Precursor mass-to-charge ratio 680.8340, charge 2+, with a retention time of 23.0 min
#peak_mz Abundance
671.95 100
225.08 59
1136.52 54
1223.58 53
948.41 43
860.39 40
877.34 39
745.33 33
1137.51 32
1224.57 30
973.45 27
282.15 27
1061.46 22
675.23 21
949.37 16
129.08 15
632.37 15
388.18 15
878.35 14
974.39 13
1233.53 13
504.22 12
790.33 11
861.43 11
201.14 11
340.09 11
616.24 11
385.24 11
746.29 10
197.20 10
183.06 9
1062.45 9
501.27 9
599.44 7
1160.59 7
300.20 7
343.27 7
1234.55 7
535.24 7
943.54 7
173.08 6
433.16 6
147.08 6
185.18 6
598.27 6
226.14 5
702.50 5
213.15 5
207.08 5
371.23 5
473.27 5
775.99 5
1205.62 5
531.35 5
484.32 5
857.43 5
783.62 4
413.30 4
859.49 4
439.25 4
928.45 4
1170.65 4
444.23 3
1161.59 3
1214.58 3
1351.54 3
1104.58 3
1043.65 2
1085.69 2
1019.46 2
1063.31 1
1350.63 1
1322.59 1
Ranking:
- HSYIDLQAGSGGR | secure
Precursor mass error: +0.2 ppm
Backbone bonds with an ion: 8 of 12
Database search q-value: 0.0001
Protein: Protein FAM171A2 (Fam171a2, A2A699)
Location: 665-677
Peak assignments: 197.20 = a2; 207.08 = b2-H2O; 225.08 = b2; 388.18 = b3; 433.16 = y5; 473.27 = a4; 501.27 = b4; 504.22 = y6; 598.27 = b5-H2O; 616.24 = b5; 632.37 = y7; 671.95 = precursor-H2O(2+); 745.33 = y8; 746.29 = y8+i; 857.43 = b7; 860.39 = y9; 861.43 = y9+i; 928.45 = b8; 973.45 = y10; 974.39 = y10+i; 1136.52 = y11; 1137.51 = y11+i; 1205.62 = y12-H2O; 1223.58 = y12; 1224.57 = y12+i

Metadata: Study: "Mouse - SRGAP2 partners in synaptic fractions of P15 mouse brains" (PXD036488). Taxonomy: Mus musculus. Sample conditions: strain: Swiss; material: brain synaptic membrane fraction; time: postnatal day 15; extract: co-immunoprecipitation, on-bead tryptic digest. The enzyme used for digestion was trypsin. The instrument in this experiment was Orbitrap Fusion; ions were fragmented by HCD. Fragment masses are of low resolution, good to about 0.5 m/z.